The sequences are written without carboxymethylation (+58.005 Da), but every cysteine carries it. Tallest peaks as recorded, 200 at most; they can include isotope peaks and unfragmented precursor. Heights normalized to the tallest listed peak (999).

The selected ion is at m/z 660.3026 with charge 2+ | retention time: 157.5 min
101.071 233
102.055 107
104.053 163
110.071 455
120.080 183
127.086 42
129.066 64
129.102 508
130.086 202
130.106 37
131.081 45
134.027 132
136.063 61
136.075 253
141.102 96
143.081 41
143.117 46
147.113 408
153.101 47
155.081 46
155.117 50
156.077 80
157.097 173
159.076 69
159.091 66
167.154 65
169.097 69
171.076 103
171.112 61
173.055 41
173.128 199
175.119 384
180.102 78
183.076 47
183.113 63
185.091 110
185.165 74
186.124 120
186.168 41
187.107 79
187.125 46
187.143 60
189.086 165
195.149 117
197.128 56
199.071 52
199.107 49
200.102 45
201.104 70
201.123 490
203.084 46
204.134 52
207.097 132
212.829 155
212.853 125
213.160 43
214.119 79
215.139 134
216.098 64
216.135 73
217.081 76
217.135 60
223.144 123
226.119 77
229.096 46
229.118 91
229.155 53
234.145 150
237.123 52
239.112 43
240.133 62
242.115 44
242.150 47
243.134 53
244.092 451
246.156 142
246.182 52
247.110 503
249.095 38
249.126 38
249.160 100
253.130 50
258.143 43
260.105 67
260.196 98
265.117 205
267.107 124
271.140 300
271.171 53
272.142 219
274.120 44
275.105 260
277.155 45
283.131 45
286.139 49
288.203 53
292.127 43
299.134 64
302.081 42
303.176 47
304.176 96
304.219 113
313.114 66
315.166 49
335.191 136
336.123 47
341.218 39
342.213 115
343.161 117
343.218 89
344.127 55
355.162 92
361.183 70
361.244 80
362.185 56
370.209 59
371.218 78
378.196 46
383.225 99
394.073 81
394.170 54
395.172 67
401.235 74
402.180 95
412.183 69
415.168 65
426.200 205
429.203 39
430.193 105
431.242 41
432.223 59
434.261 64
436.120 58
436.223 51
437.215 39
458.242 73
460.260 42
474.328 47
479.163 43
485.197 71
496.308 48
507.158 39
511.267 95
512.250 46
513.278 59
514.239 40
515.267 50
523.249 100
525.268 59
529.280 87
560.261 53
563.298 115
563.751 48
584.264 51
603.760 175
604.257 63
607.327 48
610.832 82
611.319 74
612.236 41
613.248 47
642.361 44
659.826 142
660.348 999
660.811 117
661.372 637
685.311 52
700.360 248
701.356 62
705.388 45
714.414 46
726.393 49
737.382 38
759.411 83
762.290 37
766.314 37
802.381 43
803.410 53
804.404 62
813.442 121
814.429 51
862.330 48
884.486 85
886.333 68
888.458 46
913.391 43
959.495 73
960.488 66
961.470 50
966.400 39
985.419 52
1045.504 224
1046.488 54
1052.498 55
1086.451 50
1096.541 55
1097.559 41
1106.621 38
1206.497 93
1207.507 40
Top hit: ICCALHEVTSK - 99%
Modifications: only the fixed ones
Molecular formula: C54H90N14O20S2
Calculated mass: 1318.5897 Da
Error: +0.7 ppm
Matched intensity: 23%
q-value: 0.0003
Specificity: one end was not made by the enzyme
Peak assignments: 102.055 Imm-E, 110.071 Imm-H, 129.102 y(1)-H2O, 130.086 y(1)-NH3, 130.106 y(1)-H2O iso1, 147.113 y(1), 216.135 y(2)-H2O, 234.145 y(2), 247.110 a(2), 275.105 b(2), 335.191 y(3), 394.073 internal CCA, 434.261 y(4), 436.120 b(3), 479.163 a(4), 507.158 b(4), 514.239 y(9)-H2O^2, 523.249 y(9)^2, 563.298 y(5), 603.760 y(10)^2, 604.257 y(10)^2 iso1, 700.360 y(6), 813.442 y(7), 884.486 y(8), 886.333 b(7), 985.419 b(8), 1045.504 y(9), 1086.451 b(9), 1206.497 y(10), 1207.507 y(10) iso1

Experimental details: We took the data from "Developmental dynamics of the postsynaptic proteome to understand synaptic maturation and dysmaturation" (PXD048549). Species listed for the study: Callithrix jacchus and Mus musculus. Conditions of this sample: health: normal; time: adult; extract: postsynaptic density fraction. Proteolysis: trypsin. Mass spectrometer: Q Exactive HF-X. Fragmentation method: HCD.